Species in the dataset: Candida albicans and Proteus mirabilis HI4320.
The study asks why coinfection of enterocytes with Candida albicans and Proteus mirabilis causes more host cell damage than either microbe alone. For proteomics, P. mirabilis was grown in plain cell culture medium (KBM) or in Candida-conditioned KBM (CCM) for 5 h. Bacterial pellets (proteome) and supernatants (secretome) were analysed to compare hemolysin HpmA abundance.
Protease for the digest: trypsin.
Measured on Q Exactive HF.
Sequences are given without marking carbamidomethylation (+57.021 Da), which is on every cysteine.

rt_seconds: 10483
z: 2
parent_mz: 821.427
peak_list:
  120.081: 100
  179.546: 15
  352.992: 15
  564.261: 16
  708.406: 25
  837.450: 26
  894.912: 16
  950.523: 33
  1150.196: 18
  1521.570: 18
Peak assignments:
y6: 708.41
y7 +E: 837.45
y8 +I: 950.52
immonium F: 120.08
Candidates, best first:
  SDFTQLIEVALSYR (prob. 0.60)